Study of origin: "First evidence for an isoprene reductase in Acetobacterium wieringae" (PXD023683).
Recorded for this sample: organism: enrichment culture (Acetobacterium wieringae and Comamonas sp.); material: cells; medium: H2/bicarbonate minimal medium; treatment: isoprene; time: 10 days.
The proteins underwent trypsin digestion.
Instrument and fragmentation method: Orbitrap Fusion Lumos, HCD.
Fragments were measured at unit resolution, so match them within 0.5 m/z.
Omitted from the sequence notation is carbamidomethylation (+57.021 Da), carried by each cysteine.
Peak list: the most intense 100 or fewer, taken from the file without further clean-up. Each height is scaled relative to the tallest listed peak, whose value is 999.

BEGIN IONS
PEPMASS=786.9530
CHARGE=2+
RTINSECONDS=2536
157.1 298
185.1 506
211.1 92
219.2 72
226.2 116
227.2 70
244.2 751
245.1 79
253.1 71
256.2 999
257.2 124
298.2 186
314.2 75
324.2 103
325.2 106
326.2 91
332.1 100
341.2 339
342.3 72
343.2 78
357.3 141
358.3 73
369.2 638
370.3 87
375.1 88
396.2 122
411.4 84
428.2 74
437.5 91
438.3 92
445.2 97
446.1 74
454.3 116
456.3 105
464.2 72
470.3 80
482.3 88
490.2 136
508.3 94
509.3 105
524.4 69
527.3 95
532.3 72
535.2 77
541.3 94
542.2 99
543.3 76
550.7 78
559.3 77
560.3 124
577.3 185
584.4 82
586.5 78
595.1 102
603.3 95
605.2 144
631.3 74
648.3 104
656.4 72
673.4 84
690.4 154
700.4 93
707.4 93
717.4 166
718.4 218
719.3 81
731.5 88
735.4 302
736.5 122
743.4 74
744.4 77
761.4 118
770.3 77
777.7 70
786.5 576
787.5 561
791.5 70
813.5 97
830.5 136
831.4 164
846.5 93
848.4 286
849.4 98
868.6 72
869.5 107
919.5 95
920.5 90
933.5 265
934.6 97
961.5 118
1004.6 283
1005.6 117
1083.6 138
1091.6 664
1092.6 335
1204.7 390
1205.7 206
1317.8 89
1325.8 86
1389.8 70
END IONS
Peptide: AIALLSASDFNLIPK
How sure: confident, 99%
Modifications: none | Molecular formula: C73H121N17O21 | Calculated monoisotopic mass: 1571.8923 Da | Precursor error: -0.5 ppm | Cleavages seen: 12 of 14 | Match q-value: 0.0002 | Order not shown by the fragments: A1-I2, P14-K15
Peak identities: [(256.2, "b3"), (244.2, "y2"), (1091.6, "y10"), (369.2, "b4"), (185.1, "b2"), (1204.7, "y11"), (341.2, "a4"), (1092.6, "y10 iso1"), (157.1, "a2"), (1004.6, "y9"), (933.5, "y8"), (1205.7, "y11 iso1"), (357.3, "y3"), (961.5, "a10"), (1005.6, "y9 iso1"), (226.2, "y2-H2O"), (454.3, "a5"), (934.6, "y8 iso1"), (541.3, "a6"), (846.5, "y7"), (1317.8, "y12"), (731.5, "y6"), (482.3, "b5"), (370.3, "b4 iso1"), (584.4, "y5"), (470.3, "y4")]